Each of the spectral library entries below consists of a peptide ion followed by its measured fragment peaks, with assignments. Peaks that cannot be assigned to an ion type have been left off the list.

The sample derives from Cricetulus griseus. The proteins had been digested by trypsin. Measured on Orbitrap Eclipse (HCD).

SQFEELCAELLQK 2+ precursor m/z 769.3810
- mz = 199.071 | I = 145 | assignment = b2-NH3
- mz = 215.139 | I = 500 | assignment = int. EL-CO
- mz = 216.098 | I = 999 | assignment = b2
- mz = 231.097 | I = 129 | assignment = int. EE-CO
- mz = 241.083 | I = 108 | assignment = int. EE-H2O
- mz = 243.136 | I = 87 | assignment = int. EL
- mz = 249.124 | I = 174 | assignment = int. FE-CO
- mz = 259.094 | I = 163 | assignment = int. EE
- mz = 275.172 | I = 139 | assignment = y2
- mz = 277.119 | I = 143 | assignment = int. FE
- mz = 363.166 | I = 163 | assignment = b3
- mz = 388.256 | I = 117 | assignment = y3
- mz = 406.162 | I = 148 | assignment = int. FEE
- mz = 492.210 | I = 85 | assignment = b4
- mz = 501.340 | I = 172 | assignment = y4
- mz = 630.385 | I = 93 | assignment = y5
- mz = 701.419 | I = 161 | assignment = y6
- mz = 804.428 | I = 461 | assignment = y7
- mz = 917.512 | I = 373 | assignment = y8
- mz = 1046.554 | I = 484 | assignment = y9
- mz = 1175.591 | I = 371 | assignment = y10
- mz = 1322.663 | I = 619 | assignment = y11
ID confidence: high

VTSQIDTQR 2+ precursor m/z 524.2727
- mz = 161.092 | I = 42 | assignment = int. TS-CO
- mz = 171.077 | I = 81 | assignment = int. TS-H2O
- mz = 173.128 | I = 533 | assignment = a2
- mz = 175.119 | I = 274 | assignment = y1
- mz = 183.113 | I = 263 | assignment = b2-H2O
- mz = 189.088 | I = 80 | assignment = int. TS
- mz = 199.069 | I = 47 | assignment = int. DT-H2O
- mz = 201.123 | I = 537 | assignment = b2
- mz = 216.098 | I = 219 | assignment = int. SQ
- mz = 217.081 | I = 55 | assignment = int. DT
- mz = 270.144 | I = 58 | assignment = b3-H2O
- mz = 371.694 | I = 120 | assignment = y6-H2O++
- mz = 404.225 | I = 241 | assignment = y3
- mz = 415.214 | I = 71 | assignment = y7-H2O++
- mz = 415.703 | I = 43 | assignment = y7-NH3++
- mz = 515.762 | I = 56 | assignment = precursor-NH3++
- mz = 516.267 | I = 67 | assignment = precursor-NH3++ isotope
- mz = 519.251 | I = 470 | assignment = y4
- mz = 632.335 | I = 693 | assignment = y5
- mz = 743.375 | I = 116 | assignment = y6-NH3
- mz = 760.395 | I = 187 | assignment = y6
- mz = 847.424 | I = 999 | assignment = y7
- mz = 948.470 | I = 244 | assignment = y8
ID confidence: high